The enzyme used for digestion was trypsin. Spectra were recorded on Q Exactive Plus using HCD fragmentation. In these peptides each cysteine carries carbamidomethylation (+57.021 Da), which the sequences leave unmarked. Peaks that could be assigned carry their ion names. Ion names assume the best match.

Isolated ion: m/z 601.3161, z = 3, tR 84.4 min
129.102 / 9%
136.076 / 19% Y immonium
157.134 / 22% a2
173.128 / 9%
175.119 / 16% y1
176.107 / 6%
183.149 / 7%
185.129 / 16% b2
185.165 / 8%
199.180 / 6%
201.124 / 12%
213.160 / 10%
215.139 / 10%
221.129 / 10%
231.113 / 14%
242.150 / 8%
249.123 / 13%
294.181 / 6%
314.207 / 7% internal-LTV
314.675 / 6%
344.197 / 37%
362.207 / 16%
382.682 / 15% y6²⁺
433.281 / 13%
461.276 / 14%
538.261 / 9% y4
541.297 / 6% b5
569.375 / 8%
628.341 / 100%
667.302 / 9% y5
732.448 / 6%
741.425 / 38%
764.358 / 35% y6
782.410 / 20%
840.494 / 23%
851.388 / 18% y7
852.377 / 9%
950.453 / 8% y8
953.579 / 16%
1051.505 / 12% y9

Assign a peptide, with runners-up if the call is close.
ALLENPLTVSPEEYAR
Confidence: 99%

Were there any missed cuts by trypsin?
None.

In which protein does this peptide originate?
Vacuolar protein sorting 35 (GL50803_0023833, E2RU45, Giardia intestinalis), residues 519 to 534.

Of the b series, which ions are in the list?
b2 and b5.

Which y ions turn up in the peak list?
y1, y4, y5, y6, y7, y8 and y9.